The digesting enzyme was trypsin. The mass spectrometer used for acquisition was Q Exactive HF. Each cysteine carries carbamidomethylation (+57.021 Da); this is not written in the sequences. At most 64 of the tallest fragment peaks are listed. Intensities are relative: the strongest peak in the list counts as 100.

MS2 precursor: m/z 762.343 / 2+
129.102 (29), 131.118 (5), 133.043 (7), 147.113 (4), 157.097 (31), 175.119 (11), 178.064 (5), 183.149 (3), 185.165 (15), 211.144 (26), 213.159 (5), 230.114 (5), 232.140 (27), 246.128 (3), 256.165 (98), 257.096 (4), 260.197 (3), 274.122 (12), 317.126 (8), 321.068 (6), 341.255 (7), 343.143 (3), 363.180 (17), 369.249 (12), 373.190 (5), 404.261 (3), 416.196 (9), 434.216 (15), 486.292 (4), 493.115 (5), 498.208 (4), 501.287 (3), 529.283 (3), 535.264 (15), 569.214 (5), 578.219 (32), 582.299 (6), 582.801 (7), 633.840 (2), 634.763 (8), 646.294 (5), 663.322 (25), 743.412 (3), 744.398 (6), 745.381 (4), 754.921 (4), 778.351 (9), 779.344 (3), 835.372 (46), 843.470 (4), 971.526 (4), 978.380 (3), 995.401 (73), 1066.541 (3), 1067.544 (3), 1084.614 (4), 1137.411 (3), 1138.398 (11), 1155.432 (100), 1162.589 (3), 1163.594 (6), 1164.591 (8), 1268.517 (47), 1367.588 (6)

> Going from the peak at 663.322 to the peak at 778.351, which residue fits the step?
The gap is 115.029, which matches aspartate (D), residue mass 115.027.

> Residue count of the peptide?
Peptide length = 14 residues.

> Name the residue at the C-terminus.
Residue: arginine (R).

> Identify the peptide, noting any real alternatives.
GVVICCGDQTAMGR
Probability correct: 99%

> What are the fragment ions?
1155.432 -> y10+ | 256.165 -> b3+ | 995.401 -> y9+ | 1268.517 -> y11+ | 835.372 -> y8+ | 578.219 -> y10++ | 157.097 -> b2+ | 129.102 -> a2+ | 232.140 -> y2+ | 663.322 -> y6+ | 363.180 -> y3+ | 535.264 -> y5+ | 434.216 -> y4+ | 185.165 -> VI-CO internal | 369.249 -> b4+ | 274.122 -> IC internal | 175.119 -> y1+ | 1138.398 -> y10-NH3+ | 778.351 -> y7+ | 634.763 -> y11++ | 341.255 -> a4+ | 133.043 -> imm(C(cam)) | 1367.588 -> y12+ | 321.068 -> CC internal | 569.214 -> y10-H2O++ | 230.114 -> QT internal | 493.115 -> CCGD internal | 373.190 -> VIC internal | 646.294 -> y6-NH3+ | 213.159 -> VI internal | 498.208 -> y9++ | 978.380 -> y9-NH3+ | 246.128 -> IC-CO internal | 501.287 -> a5+ | 529.283 -> b5+

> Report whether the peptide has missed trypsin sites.
None were missed.

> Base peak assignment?
You are looking at y10+ at m/z 1155.432, which corresponds to the last 10 residues (CCGDQTAMGR), charge 1+.